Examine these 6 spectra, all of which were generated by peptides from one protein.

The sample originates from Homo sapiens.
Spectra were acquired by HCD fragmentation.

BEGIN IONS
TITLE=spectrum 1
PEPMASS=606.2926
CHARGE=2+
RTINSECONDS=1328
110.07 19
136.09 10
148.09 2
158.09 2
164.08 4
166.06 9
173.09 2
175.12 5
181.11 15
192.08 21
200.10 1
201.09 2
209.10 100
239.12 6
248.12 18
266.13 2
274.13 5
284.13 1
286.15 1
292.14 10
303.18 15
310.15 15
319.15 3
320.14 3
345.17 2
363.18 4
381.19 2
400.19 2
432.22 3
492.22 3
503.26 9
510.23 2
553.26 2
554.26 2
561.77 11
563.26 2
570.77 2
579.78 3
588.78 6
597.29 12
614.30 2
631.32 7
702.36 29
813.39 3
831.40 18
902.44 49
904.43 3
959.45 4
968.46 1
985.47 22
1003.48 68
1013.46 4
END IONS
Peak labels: 175.12 [y1]; 303.18 [y3]; 432.22 [y4]; 503.26 [y5]; 631.32 [y6]; 702.36 [y7]; 831.40 [y8]; 902.44 [y9]; 1003.48 [y10]; 570.77 [y11++]; 209.10 [b2]; 310.15 [b3]; 381.19 [b4]; 510.23 [b5]; 158.09 [y1-NH3]; 286.15 [y3-NH3]; 614.30 [y6-NH3]; 813.39 [y8-H2O]; 985.47 [y10-H2O]; 561.77 [y11-H2O++]; 292.14 [b3-H2O]; 363.18 [b4-H2O]; 492.22 [b5-H2O]; 563.26 [b6-H2O]; 181.11 [a2]; 597.29 [precursor-H2O++]; 173.09 [internal-TA]; 200.10 [internal-AQ]; 201.09 [internal-AE]; 239.12 [internal-HT]; 400.19 [internal-AEAQ]; 110.07 [H immonium]
Top hit: AHTAEAQAEAGR
Assignment confidence: almost certain

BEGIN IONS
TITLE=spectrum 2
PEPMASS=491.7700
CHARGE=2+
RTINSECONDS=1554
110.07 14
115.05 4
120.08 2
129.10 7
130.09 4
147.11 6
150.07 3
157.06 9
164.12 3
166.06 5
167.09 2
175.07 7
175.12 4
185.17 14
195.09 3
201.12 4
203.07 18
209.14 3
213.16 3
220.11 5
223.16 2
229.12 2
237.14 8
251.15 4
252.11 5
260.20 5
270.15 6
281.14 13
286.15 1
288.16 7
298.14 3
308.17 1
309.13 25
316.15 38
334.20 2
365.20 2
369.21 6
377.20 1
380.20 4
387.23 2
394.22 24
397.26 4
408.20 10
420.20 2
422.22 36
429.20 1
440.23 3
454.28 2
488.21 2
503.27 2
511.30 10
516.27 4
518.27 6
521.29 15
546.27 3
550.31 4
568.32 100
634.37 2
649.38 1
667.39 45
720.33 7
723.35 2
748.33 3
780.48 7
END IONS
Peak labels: 147.11 [y1]; 260.20 [y2]; 397.26 [y3]; 454.28 [y4]; 511.30 [y5]; 568.32 [y6]; 667.39 [y7]; 334.20 [y7++]; 780.48 [y8]; 203.07 [b2]; 316.15 [b3]; 723.35 [b8]; 129.10 [y1-H2O]; 130.09 [y1-NH3]; 298.14 [b3-H2O]; 175.07 [a2]; 288.16 [a3]; 115.05 [internal-GG]; 167.09 [internal-GH-CO]; 185.17 [internal-LV-CO]; 195.09 [internal-GH]; 201.12 [internal-DL-CO]; 213.16 [internal-LV]; 223.16 [internal-HI-CO]; 229.12 [internal-DL]; 251.15 [internal-HI]; 252.11 [internal-GGH]; 308.17 [internal-GHI]; 309.13 [internal-GGGH]; 365.20 [internal-GGHI]; 110.07 [H immonium]
Top hit: SDLVGGGHIK
Assignment confidence: almost certain

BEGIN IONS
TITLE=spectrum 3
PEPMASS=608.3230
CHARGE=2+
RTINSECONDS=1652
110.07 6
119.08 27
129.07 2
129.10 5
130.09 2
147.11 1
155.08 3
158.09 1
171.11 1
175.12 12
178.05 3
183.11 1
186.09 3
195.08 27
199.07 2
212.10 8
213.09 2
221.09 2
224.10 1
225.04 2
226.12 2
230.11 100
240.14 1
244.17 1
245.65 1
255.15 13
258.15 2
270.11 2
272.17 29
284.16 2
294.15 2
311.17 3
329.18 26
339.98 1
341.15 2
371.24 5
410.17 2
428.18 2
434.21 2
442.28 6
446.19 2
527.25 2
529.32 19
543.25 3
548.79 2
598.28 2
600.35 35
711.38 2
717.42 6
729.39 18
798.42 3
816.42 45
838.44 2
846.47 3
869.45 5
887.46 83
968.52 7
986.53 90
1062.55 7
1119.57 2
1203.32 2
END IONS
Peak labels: 175.12 [y1]; 272.17 [y2]; 371.24 [y3]; 442.28 [y4]; 529.32 [y5]; 600.35 [y6]; 729.39 [y7]; 816.42 [y8]; 887.46 [y9]; 986.53 [y10]; 230.11 [b2]; 329.18 [b3]; 158.09 [y1-NH3]; 255.15 [y2-NH3]; 711.38 [y7-H2O]; 798.42 [y8-H2O]; 869.45 [y9-H2O]; 968.52 [y10-H2O]; 548.79 [y11-H2O++]; 212.10 [b2-H2O]; 213.09 [b2-NH3]; 311.17 [b3-H2O]; 598.28 [b6-H2O]; 171.11 [internal-VA]; 240.14 [internal-VAS-H2O]; 258.15 [internal-VAS]
Top hit: TQVASEASAVPR
Assignment confidence: almost certain

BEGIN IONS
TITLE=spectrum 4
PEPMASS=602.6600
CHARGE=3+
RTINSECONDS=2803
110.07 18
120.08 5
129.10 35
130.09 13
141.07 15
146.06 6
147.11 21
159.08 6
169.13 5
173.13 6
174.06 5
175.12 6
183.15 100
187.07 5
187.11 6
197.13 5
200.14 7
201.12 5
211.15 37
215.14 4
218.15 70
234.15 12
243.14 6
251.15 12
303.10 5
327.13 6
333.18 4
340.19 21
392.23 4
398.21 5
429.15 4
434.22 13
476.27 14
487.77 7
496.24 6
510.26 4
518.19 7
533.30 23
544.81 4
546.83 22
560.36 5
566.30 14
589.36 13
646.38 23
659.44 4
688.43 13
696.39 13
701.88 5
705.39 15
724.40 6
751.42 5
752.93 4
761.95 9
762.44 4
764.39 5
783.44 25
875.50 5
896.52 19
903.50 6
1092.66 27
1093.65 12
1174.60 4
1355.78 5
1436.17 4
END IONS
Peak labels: 147.11 [y1]; 218.15 [y2]; 333.18 [y3]; 434.22 [y4]; 533.30 [y5]; 646.38 [y6]; 783.44 [y7]; 392.23 [y7++]; 896.52 [y8]; 1092.66 [y10]; 546.83 [y10++]; 705.39 [y13++]; 761.95 [y14++]; 187.07 [b2]; 129.10 [y1-H2O]; 130.09 [y1-NH3]; 200.14 [y2-H2O]; 201.12 [y2-NH3]; 696.39 [y13-H2O++]; 752.93 [y14-H2O++]; 159.08 [a2]; 169.13 [internal-PV-CO]; 183.15 [internal-PI-CO]; 197.13 [internal-PV]; 211.15 [internal-PI]; 215.14 [internal-IE-CO]; 243.14 [internal-IE]; 251.15 [internal-IH]; 340.19 [internal-EPI]; 560.36 [internal-PVIHL]; 110.07 [H immonium]
Top hit: GEPIETSPVIHLVTDAK
Assignment confidence: almost certain

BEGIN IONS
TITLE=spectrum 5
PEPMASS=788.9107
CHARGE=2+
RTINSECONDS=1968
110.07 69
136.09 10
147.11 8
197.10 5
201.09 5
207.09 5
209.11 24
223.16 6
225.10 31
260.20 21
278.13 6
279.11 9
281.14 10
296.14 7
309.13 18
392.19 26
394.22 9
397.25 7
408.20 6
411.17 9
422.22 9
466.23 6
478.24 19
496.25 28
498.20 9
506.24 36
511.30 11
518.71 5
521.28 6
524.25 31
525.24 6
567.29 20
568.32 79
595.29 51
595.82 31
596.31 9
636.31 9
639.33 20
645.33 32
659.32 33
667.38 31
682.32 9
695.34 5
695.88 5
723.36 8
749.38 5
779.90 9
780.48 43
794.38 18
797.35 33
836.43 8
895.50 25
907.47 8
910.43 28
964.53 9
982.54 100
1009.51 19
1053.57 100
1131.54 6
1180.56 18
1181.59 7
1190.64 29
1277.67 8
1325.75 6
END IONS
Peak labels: 147.11 [y1]; 260.20 [y2]; 397.25 [y3]; 511.30 [y5]; 568.32 [y6]; 667.38 [y7]; 780.48 [y8]; 895.50 [y9]; 982.54 [y10]; 1053.57 [y11]; 1190.64 [y12]; 595.82 [y12++]; 1277.67 [y13]; 639.33 [y13++]; 695.88 [y14++]; 524.25 [b5]; 595.29 [b6]; 682.32 [b7]; 797.35 [b8]; 910.43 [b9]; 1009.51 [b10]; 1180.56 [b13]; 659.32 [b14++]; 964.53 [y10-H2O]; 506.24 [b5-H2O]; 496.25 [b10-H2O++]; 567.29 [a6]; 779.90 [precursor-H2O++]; 197.10 [internal-SH-CO]; 207.09 [internal-SH-H2O]; 209.11 [internal-HA]; 225.10 [internal-SH]; 278.13 [internal-SHA-H2O]; 296.14 [internal-SHA]; 309.13 [internal-GGGH]; 411.17 [internal-HASD]; 110.07 [H immonium]
Top hit: ADISHASDLVGGGHIK
Assignment confidence: almost certain

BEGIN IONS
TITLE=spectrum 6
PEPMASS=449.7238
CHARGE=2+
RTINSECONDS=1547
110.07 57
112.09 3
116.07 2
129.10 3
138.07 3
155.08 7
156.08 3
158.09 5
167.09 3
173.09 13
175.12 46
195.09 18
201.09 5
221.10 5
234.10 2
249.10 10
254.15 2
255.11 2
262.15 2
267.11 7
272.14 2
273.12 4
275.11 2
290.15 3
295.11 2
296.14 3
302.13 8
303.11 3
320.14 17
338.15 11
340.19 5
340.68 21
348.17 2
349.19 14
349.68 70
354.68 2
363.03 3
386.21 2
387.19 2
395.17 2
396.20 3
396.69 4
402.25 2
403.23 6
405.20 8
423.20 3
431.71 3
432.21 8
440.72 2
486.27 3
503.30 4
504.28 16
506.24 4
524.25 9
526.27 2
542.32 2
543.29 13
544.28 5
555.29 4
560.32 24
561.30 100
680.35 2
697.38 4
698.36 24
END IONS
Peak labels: 175.12 [y1]; 290.15 [y2]; 403.23 [y3]; 504.28 [y4]; 561.30 [y5]; 698.36 [y6]; 349.68 [y6++]; 201.09 [b2]; 338.15 [b3]; 395.17 [b4]; 158.09 [y1-NH3]; 272.14 [y2-H2O]; 273.12 [y2-NH3]; 386.21 [y3-NH3]; 486.27 [y4-H2O]; 543.29 [y5-H2O]; 680.35 [y6-H2O]; 340.68 [y6-H2O++]; 405.20 [y7-H2O++]; 320.14 [b3-H2O]; 173.09 [a2]; 440.72 [precursor-H2O++]; 167.09 [internal-HG-CO]; 195.09 [internal-HG]; 249.10 [internal-EH-H2O]; 267.11 [internal-EH]; 296.14 [internal-HGT]; 387.19 [internal-GTLN(deam)]; 110.07 [H immonium]; 112.09 [R-NH3 immonium]
Top hit: AEHGTLN(deam)R
Assignment confidence: almost certain

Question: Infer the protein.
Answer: Transcription factor E4F1 (E4F1, Q66K89).

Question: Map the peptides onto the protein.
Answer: AHTAEAQAEAGR (12-23), ADISHASDLVGGGHIK (129-144), SDLVGGGHIK (135-144), GEPIETSPVIHLVTDAK (312-328), TQVASEASAVPR (422-433), AEHGTLNR (585-592).

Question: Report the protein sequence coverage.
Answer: They account for 65 of the protein's 784 residues (8%).